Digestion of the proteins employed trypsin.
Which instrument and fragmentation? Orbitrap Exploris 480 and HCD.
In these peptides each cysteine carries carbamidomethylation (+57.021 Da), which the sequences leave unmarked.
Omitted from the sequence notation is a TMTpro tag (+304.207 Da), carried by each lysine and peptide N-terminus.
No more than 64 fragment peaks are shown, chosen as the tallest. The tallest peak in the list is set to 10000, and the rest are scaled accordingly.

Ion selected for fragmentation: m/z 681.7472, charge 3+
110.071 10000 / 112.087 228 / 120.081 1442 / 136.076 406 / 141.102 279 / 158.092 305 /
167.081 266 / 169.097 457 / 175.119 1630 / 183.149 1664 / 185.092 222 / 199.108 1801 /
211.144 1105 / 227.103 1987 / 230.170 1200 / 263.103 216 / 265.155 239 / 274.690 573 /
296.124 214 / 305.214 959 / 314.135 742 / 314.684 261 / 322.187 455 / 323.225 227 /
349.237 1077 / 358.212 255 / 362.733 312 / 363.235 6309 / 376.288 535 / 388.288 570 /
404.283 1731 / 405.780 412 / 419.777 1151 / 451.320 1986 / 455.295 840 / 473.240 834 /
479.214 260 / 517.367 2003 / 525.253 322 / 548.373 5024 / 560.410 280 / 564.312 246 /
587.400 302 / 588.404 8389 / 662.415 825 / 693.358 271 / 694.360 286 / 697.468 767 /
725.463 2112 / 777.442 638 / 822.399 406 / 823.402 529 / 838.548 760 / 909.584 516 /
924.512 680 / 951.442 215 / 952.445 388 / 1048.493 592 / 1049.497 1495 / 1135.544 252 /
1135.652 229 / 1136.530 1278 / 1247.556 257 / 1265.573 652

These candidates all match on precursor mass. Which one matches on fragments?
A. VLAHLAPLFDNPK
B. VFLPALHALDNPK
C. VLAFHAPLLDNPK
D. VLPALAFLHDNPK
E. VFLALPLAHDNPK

Option A: VLAHLAPLFDNPK. b and y ions with a match: 15 for A, 6 for B, 8 for C, 7 for D and 6 for E.

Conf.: 0.99
Ions assigned:
imm. H 110.071
imm. F 120.081
AP-CO internal 141.102
AP internal 169.097
PL-CO internal 183.149
PL internal 211.144
FD internal 263.103
y2^2 274.690
cleaved tag 305.214
LAH internal 322.187
PLF internal 358.212
b4^2 363.235
a1 376.288
b1 404.283
b5^2 419.777
y1 451.320
b6^2 455.295
PLFD internal 473.240
b2 517.367
y2 548.373
a3 560.410
b3 588.404
y3 662.415
a4 697.468
b4 725.463
y4 777.442
b5 838.548
b6 909.584
y5 924.512